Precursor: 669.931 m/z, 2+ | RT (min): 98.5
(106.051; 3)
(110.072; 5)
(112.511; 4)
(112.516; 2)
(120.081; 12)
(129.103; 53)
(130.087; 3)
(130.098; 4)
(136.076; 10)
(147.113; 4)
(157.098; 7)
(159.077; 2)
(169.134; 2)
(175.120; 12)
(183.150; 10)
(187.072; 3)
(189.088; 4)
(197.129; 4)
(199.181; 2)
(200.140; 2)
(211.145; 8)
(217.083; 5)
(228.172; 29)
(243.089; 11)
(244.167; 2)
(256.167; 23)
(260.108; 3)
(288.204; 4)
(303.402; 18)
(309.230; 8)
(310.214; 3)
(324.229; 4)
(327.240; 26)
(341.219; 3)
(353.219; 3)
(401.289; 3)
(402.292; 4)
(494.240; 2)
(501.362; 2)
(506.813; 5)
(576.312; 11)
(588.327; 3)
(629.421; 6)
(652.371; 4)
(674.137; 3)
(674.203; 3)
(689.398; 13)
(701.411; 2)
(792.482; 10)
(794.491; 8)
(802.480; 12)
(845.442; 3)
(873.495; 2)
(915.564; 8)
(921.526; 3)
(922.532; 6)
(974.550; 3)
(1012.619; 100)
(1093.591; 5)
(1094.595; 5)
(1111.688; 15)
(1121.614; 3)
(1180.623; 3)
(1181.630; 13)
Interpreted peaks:
y10 1012.619
int(GV-CO) 129.103
b2 228.172
b3 327.240
y11 1111.688
y7 689.398
y8 802.480
y1 175.120
y6 576.312
b2-NH3 211.145
y9 915.564
b3-H2O 309.230
int(GV) 157.098
y10^2+ 506.813
int(PLI) 324.229
int(VP) 197.129
b3-NH3 310.214
int(VP-CO) 169.134
Peptide: VKVPLIIGSGVTR, very strong, 99%
Mods: none
Elemental formula: C61H111N17O16
Explained intensity: 58%
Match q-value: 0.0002
Another precursor seems to contribute: SEFTTAIHLYR (2+), giving b2 217.083, y4 588.327, y5 701.411, y7 873.495, y8 974.550, y9 1121.614

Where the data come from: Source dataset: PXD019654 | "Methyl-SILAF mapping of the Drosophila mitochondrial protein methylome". The origin of the sample is Drosophila melanogaster. Digestion was done with trypsin. Fragmented by HCD.